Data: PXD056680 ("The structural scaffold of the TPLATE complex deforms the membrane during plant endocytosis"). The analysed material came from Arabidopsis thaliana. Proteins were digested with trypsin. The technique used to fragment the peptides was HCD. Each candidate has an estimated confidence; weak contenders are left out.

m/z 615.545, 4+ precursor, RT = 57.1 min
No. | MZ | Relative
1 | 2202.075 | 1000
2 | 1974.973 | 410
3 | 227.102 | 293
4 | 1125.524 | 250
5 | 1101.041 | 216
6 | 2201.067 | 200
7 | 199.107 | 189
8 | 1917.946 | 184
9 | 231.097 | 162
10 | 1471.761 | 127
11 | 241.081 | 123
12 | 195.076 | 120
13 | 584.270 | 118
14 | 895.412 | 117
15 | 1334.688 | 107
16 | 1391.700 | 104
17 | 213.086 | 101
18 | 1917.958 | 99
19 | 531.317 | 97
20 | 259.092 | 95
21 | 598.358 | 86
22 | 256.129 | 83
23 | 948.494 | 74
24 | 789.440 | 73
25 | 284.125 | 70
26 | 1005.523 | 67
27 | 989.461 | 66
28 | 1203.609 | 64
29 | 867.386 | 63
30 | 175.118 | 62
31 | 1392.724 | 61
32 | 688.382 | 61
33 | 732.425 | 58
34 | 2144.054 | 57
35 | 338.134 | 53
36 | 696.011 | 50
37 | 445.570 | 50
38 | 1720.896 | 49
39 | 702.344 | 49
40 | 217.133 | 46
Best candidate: no peptide assigned
Neutral mass: 2458.151 Da